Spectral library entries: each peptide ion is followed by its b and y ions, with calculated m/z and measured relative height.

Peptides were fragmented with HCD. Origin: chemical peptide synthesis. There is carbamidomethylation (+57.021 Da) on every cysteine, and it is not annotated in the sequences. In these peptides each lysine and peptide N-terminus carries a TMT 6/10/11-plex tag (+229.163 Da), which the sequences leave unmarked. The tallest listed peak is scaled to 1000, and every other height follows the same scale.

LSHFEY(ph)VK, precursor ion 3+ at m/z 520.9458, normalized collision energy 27
284.176(320) b3^2
357.710(440) b4^2
376.276(560) y1
422.232(960) b5^2
424.212(220) y4^2
430.286(110) b2
475.344(500) y2
497.746(1000) y5^2
543.747(890) b6^2
567.345(920) b3
593.281(160) b7^2
609.792(40) y7^2
714.414(120) b4
718.374(670) y3
847.416(230) y4
994.485(60) y5

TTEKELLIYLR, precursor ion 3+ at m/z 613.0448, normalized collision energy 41
175.119(580) y1
288.203(50) y2
331.218(110) b1
432.266(40) b2
451.266(100) y3
459.787(80) b4^2
524.308(560) b5^2
561.308(100) b3
564.350(70) y4
580.850(770) b6^2
637.392(1000) b7^2
638.913(100) y8^2
677.434(80) y5
693.934(340) b8^2
703.434(50) y9^2
753.958(120) y10^2
775.466(80) b9^2
790.519(130) y6
832.008(90) b10^2
919.561(60) y7
1047.609(20) b5
1273.777(20) b7

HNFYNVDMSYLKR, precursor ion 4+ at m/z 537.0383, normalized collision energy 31
175.119(20) y1
184.118(20) b1^2
241.140(270) b2^2
314.674(450) b3^2
367.229(130) b1
396.206(90) b4^2
448.282(60) y5^2
453.227(270) b5^2
481.272(280) b2
502.761(30) b6^2
513.802(300) y6^2
560.275(20) b7^2
571.315(600) y7^2
620.850(430) y8^2
628.340(270) b3
677.871(1000) y9^2
759.403(450) y10^2
791.404(40) b4
832.937(50) y11^2
905.447(40) b5

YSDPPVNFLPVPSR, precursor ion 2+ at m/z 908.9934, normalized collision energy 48
175.119(240) y1
262.151(10) y2
359.204(250) y3
393.234(280) b1
480.266(180) b2
595.292(1000) b3
692.345(210) b4
789.398(10) b5
815.477(30) y7
888.466(30) b6
929.520(30) y8
1002.509(50) b7
1028.589(10) y9
1125.641(30) y10
1222.694(240) y11

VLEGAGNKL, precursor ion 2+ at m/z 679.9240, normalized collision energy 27
329.239(1000) b1
442.323(500) b2
489.360(90) y2
515.808(50) y8^2
571.365(830) b3
603.403(40) y3
614.377(860) b8^2
628.387(110) b4
660.424(300) y4
699.424(240) b5
731.461(110) y5
756.445(60) b6
788.483(630) y6
870.488(60) b7
917.525(300) y7
1030.609(600) y8

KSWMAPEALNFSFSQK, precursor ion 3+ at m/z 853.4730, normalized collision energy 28
296.187(10) y3^2
337.734(20) b2^2
369.721(20) y4^2
376.276(240) y1
413.237(10) y5^2
430.773(80) b3^2
486.771(50) y6^2
496.294(300) b4^2
504.334(170) y2
531.812(690) b5^2
543.793(30) y7^2
580.339(40) b6^2
587.428(30) b1
591.366(470) y3
600.335(20) y8^2
635.853(20) y9^2
644.860(500) b7^2
674.460(10) b2
680.378(930) b8^2
736.920(780) b9^2
738.435(370) y4
748.901(240) y11^2
784.420(50) y12^2
793.942(1000) b10^2
825.467(700) y5
860.539(30) b3
867.476(560) b11^2
910.992(260) b12^2
972.535(250) y6
984.526(60) b13^2
991.580(80) b4
1028.042(70) b14^2
1062.617(220) b5
1086.578(250) y7
1092.072(30) b15^2
1199.662(70) y8
1270.699(40) y9
1288.712(20) b7
1399.742(10) y10
1472.834(20) b9
1496.795(50) y11
1586.876(10) b10

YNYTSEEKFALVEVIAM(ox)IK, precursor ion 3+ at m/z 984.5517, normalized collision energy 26
376.276(510) y1
393.234(110) b1
489.360(160) y2
507.276(60) b2
636.395(220) y3
670.340(50) b3
707.432(300) y4
737.385(140) b8^2
771.387(50) b4
810.919(210) b9^2
820.516(260) y5
846.438(370) b10^2
902.980(680) b11^2
918.575(100) y12^2
919.585(210) y6
952.514(1000) b12^2
987.462(50) b6
1017.035(710) b13^2
1048.627(250) y7
1066.569(810) b14^2
1091.134(100) y15^2
1116.505(60) b7
1123.111(540) b15^2
1147.696(100) y8
1158.630(410) b16^2
1232.148(220) b17^2
1280.211(80) y18^2
1288.690(230) b18^2

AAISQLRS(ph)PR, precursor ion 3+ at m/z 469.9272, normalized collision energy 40
175.119(540) y1
272.172(1000) y2
301.207(160) b1
372.244(530) b2
485.328(410) b3
572.361(150) b4
700.419(130) b5
813.503(50) b6

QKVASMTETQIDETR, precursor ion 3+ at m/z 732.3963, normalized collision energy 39
175.119(1000) y1
276.167(910) y2
358.247(570) b2^2
405.209(930) y3
407.781(540) b3^2
443.300(630) b4^2
486.816(910) b5^2
520.236(280) y4
552.336(480) b6^2
602.860(440) b7^2
633.320(190) y5
667.381(800) b8^2
717.905(380) b9^2
781.934(250) b10^2
814.555(90) b3
862.427(340) y7
895.990(140) b12^2
919.480(190) y14^2
991.469(170) y8
1011.035(100) b14^2
1092.517(200) y9
1310.589(190) y11
1381.626(110) y12

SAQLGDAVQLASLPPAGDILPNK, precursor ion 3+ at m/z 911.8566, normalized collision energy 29
376.276(167) y1
516.298(42) b3
587.371(292) y3
625.869(833) y10^2
629.382(42) b4
700.456(83) y4
801.430(125) b6
813.540(42) y5
872.468(333) b7
971.536(292) b8
1099.594(167) b9
1153.678(125) y9
1212.679(42) b10
1250.731(1000) y10
1283.716(42) b11
1370.748(83) b12
1483.832(83) b13

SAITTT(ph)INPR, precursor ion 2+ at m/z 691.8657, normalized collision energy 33
175.119(160) y1
272.172(1000) y2
317.202(190) b1
386.215(230) y3
388.239(230) b2
499.299(520) y4
501.323(270) b3
602.371(180) b4
703.419(70) b5
1066.529(30) y9
1111.560(100) b8